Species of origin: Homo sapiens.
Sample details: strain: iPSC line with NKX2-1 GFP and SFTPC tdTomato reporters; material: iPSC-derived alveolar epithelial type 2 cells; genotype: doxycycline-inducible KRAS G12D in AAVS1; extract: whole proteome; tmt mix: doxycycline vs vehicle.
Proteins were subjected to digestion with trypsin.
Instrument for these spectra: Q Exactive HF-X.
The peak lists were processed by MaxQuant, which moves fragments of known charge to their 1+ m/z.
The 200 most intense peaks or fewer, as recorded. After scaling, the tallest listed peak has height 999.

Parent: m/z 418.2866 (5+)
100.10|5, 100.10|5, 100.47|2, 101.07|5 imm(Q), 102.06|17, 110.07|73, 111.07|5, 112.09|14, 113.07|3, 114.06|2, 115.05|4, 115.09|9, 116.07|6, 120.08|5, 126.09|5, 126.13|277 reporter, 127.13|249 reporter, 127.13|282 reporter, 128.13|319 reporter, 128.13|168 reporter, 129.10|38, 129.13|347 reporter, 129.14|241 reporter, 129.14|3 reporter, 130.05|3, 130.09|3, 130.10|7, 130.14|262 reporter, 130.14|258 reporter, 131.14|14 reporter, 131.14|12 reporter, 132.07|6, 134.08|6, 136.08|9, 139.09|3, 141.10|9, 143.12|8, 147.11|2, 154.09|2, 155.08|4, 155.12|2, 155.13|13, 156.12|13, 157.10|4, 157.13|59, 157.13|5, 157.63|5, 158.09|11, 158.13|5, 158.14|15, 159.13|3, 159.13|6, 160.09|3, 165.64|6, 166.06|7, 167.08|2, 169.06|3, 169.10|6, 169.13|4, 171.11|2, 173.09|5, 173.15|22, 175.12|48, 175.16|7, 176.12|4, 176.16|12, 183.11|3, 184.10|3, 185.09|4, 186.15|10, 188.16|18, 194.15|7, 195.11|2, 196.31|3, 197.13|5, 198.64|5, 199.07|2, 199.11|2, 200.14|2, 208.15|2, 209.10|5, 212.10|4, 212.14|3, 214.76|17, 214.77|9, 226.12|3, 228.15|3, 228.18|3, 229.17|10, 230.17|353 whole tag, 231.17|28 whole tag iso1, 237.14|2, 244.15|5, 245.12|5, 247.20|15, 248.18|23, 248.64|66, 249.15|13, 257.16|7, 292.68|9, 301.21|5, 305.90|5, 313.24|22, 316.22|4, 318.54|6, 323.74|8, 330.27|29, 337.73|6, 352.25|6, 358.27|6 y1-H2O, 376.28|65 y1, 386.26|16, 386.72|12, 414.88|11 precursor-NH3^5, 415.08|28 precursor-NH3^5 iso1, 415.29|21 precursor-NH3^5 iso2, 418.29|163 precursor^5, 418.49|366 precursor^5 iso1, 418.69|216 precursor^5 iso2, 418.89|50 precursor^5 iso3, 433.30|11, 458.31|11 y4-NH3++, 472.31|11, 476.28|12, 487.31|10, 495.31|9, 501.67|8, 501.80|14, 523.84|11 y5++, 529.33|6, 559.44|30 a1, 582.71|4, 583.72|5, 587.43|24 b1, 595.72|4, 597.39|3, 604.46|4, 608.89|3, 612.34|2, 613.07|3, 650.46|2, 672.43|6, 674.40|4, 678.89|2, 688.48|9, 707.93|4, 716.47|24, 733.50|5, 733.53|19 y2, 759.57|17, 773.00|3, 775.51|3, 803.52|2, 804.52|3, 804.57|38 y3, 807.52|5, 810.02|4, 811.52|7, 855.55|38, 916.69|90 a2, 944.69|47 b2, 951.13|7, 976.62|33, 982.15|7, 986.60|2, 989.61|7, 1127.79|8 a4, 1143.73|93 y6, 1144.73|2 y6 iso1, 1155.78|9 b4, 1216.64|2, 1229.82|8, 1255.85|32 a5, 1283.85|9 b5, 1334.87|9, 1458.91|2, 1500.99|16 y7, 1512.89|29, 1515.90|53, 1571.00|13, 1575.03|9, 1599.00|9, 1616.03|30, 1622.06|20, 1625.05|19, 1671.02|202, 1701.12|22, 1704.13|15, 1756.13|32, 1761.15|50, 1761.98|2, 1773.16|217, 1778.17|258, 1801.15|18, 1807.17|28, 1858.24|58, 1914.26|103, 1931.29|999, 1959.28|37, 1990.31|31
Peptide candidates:
  [TMT6plex]-K[TMT6plex]K[TMT6plex]PNQAK[TMT6plex]K[TMT6plex] (0.90)
Molecular formula: C81[13C]20H176N19[15N]5O21 | Calculated monoisotopic mass: 2086.3965 Da | Backbone bonds with an ion: 7 of 7 | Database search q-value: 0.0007 | Protein match: ADP-ribosylation factor GTPase-activating protein 3 (ARFGAP3, Q9NP61) | Residues: 216-223 | Measured neutral mass: 2086.397 Da | Order not fixed by the main ion series: none